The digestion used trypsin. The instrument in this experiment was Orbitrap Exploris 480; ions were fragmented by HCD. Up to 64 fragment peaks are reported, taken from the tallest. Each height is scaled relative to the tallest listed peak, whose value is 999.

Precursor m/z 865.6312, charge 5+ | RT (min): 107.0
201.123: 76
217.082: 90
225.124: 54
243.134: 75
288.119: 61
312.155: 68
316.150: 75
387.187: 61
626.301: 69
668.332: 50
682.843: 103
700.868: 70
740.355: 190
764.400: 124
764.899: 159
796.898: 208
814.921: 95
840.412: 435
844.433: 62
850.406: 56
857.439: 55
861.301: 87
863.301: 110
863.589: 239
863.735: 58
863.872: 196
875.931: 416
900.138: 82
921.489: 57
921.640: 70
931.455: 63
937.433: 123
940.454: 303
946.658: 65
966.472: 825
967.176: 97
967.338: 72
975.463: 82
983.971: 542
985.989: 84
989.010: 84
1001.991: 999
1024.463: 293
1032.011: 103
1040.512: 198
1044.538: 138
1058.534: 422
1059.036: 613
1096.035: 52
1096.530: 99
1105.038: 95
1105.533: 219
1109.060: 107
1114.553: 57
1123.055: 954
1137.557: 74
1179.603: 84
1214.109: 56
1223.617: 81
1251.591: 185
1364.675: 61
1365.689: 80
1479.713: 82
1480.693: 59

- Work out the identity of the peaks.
  y6: 850.406
y7 +S: 937.433
y8 +S: 1024.463
y9 +L: 1137.557
y10 +N: 1251.591
y10++: 626.301
y11 +I: 1364.675
y11++: 682.843
y12 +D: 1479.713
y12++: 740.355
y13++ +L: 796.898
y14++ +S: 840.412
y15++ +A: 875.931
y16++ +E: 940.454
y17++ +S: 983.971
y18++ +L: 1040.512
y19++ +E: 1105.038
b11++: 764.400
b12++ +T: 814.921
b15++ +TSD: 966.472
b16++ +A: 1001.991
b16+++: 668.332
b17++ +I: 1058.534
b18++ +E: 1123.055
b19++ +L: 1179.603
y16-H2O++: 931.455
y17-NH3++: 975.463
y19-H2O++: 1096.035
y19-NH3++: 1096.530
b18-NH3++: 1114.553
b20-H2O++: 1214.109
int. LS: 201.123
int. SE: 217.082
int. IE-H2O: 225.124
int. IE: 243.134
int. SEA: 288.119
int. SLD: 316.150
int. SDAI: 387.187
b11++ isotope: 764.899
b17++ isotope: 1059.036
y19++ isotope: 1105.533
y11 isotope: 1365.689

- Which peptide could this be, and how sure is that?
  VYTRNRFIYWQTTSDAIELSEASLDINLSSC[Carbamidomethyl]NLRC[Carbamidomethyl]K (99%)

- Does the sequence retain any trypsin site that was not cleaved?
  The missed-cleavage count is 3, with no cut after R4, R6 and R34.

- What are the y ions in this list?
  y6, y7, y8, y9, y10, y11, y12, y13, y14, y15, y16, y17, y18 and y19.

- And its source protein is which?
  Nuclear pore complex protein Nup160 (LOC113501404, A0A7E5WC87), residues 58 to 93.

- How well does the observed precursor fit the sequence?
  m/z calculated: 865.6283. Resulting error: +3.3 ppm.